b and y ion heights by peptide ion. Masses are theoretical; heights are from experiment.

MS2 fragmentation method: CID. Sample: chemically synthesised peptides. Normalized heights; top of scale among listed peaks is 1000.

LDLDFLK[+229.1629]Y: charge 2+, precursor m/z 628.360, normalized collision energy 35
mz=229.1183 int=20 (b2)
mz=342.2024 int=20 (b3)
mz=457.2293 int=70 (b4)
mz=514.3049 int=60 (y6^2)
mz=537.8235 int=1000 (b7^2)
mz=539.3391 int=350 (y2)
mz=571.8184 int=20 (y7^2)
mz=604.2977 int=140 (b5)
mz=652.4232 int=190 (y3)
mz=717.3818 int=150 (b6)
mz=799.4915 int=90 (y4)
mz=914.5185 int=60 (y5)
mz=1027.6025 int=10 (y6)

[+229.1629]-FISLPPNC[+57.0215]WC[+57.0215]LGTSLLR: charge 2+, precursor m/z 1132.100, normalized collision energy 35
mz=377.2386 int=180 (b1)
mz=401.2871 int=20 (y3)
mz=460.2551 int=20 (y8^2)
mz=490.3227 int=260 (b2)
mz=553.2948 int=30 (y9^2)
mz=577.3547 int=670 (b3)
mz=633.3101 int=60 (y10^2)
mz=646.3882 int=10 (y6)
mz=690.4388 int=670 (b4)
mz=759.4723 int=20 (y7)
mz=787.4915 int=250 (b5)
mz=843.9263 int=40 (y14^2)
mz=887.4424 int=30 (y15^2)
mz=919.5030 int=250 (y8)
mz=998.5872 int=310 (b7)
mz=1105.5823 int=160 (y9)
mz=1158.6179 int=40 (b8)
mz=1265.6129 int=90 (y10)
mz=1344.6971 int=50 (b9)
mz=1379.6559 int=90 (y11)
mz=1476.7086 int=100 (y12)
mz=1573.7614 int=1000 (y13)
mz=1674.8334 int=30 (b12)
mz=1686.8455 int=90 (y14)
mz=1773.8774 int=60 (y15)
mz=1775.8811 int=50 (b13)
mz=1886.9615 int=100 (y16)
mz=1975.9972 int=20 (b15)

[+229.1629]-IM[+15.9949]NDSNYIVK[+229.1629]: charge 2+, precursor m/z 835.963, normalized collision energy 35
mz=376.2757 int=600 (y1)
mz=475.3441 int=400 (y2)
mz=719.3596 int=400 (b4)
mz=952.5665 int=1000 (y6)
mz=1196.5819 int=200 (b8)
mz=1295.6503 int=400 (b9)

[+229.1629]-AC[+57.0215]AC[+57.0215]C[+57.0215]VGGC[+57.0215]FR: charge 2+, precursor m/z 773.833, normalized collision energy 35
mz=301.2073 int=370 (b1)
mz=322.1874 int=90 (y2)
mz=348.1683 int=20 (y6^2)
mz=461.2380 int=520 (b2)
mz=482.2180 int=80 (y3)
mz=508.1990 int=20 (y8^2)
mz=532.2751 int=330 (b3)
mz=539.2395 int=170 (y4)
mz=543.7175 int=30 (y9^2)
mz=596.2609 int=570 (y5)
mz=692.3057 int=390 (b4)
mz=695.3293 int=440 (y6)
mz=852.3364 int=800 (b5)
mz=855.3600 int=390 (y7)
mz=951.4048 int=870 (b6)
mz=1008.4263 int=470 (b7)
mz=1015.3906 int=520 (y8)
mz=1065.4478 int=380 (b8)
mz=1086.4277 int=540 (y9)
mz=1225.4784 int=300 (b9)
mz=1246.4584 int=1000 (y10)
mz=1372.5468 int=310 (b10)

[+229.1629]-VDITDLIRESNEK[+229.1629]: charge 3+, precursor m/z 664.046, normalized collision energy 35
mz=329.2386 int=30 (b1)
mz=376.2757 int=80 (y1)
mz=444.2656 int=200 (b2)
mz=496.2721 int=20 (y6^2)
mz=505.3183 int=30 (y2)
mz=552.8141 int=20 (y7^2)
mz=557.3496 int=40 (b3)
mz=578.3504 int=50 (b8^2)
mz=609.3562 int=1000 (y8^2)
mz=619.3613 int=40 (y3)
mz=642.8717 int=30 (b9^2)
mz=706.3933 int=70 (y4)
mz=717.3935 int=40 (y10^2)
mz=743.4092 int=30 (b11^2)
mz=773.4243 int=660 (b5)
mz=807.9305 int=90 (b12^2)
mz=831.4490 int=160 (y12^2)
mz=835.4359 int=80 (y5)
mz=886.5083 int=90 (b6)
mz=999.5924 int=30 (b7)

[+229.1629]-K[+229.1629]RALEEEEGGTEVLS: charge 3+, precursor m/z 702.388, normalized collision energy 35
mz=219.1339 int=13 (y2)
mz=587.4281 int=26 (b1)
mz=657.8927 int=51 (b7^2)
mz=779.4355 int=26 (b10^2)
mz=829.9594 int=38 (b11^2)
mz=894.4806 int=564 (b12^2)
mz=944.0148 int=1000 (b13^2)
mz=1000.5569 int=38 (b14^2)

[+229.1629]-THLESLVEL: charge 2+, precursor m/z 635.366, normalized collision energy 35
mz=261.1445 int=20 (y2)
mz=355.7054 int=30 (b4^2)
mz=360.2129 int=20 (y3)
mz=399.2214 int=60 (b5^2)
mz=455.7634 int=270 (b6^2)
mz=468.2768 int=10 (b2)
mz=505.2976 int=350 (b7^2)
mz=560.3290 int=30 (y5)
mz=569.8189 int=1000 (b8^2)
mz=581.3608 int=20 (b3)
mz=710.4034 int=40 (b4)
mz=797.4355 int=20 (b5)
mz=910.5195 int=90 (b6)
mz=1009.5880 int=150 (b7)